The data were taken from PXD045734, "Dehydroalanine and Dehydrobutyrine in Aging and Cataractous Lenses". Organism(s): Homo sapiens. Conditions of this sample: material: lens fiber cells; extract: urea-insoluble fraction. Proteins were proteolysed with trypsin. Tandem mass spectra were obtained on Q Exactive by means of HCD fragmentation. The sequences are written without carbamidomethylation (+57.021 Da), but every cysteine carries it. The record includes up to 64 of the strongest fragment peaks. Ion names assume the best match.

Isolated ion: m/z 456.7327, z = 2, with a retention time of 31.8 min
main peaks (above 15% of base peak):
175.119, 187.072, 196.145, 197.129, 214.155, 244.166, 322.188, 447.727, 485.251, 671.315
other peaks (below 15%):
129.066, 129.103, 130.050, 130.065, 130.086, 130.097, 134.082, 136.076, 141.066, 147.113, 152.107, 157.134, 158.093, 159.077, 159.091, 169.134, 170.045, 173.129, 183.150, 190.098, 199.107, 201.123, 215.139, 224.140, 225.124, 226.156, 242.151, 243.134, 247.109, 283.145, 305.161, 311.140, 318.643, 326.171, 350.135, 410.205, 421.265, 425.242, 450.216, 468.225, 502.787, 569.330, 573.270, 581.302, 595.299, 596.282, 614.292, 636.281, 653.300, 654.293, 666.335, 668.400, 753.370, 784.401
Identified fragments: 671.32 [y5], 485.25 [y3], 175.12 [y1], 447.73 [p-H2O++], 322.19 [y2], 187.07 [int GQ[Deamidated]], 214.16 [a2], 136.08 [imm. Y], 225.12 [b2-NH3], 784.40 [y6], 305.16 [y2-NH3], 224.14 [b2-H2O], 614.29 [y4], 158.09 [y1-NH3], 159.08 [int GQ[Deamidated]-CO], 283.15 [int YF-CO], 350.14 [int GQ[Deamidated]Y], 654.29 [y5-NH3], 596.28 [y4-H2O], 468.23 [y3-NH3], 410.21 [b4-H2O], 573.27 [b5-H2O], 311.14 [int YF], 242.15 [b2]
Match: QLGQ[Deamidated]YFR
ID confidence: firm
Mods: deamidation on Q4; Monoisotopic mass: 911.4501 Da; Explained intensity: 60%; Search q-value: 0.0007; Protein: Carbonic anhydrase 14 (CA14, Q9ULX7); Protein positions: 205-211; Protein's organism: Homo sapiens; Precursor neutral mass: 911.451 Da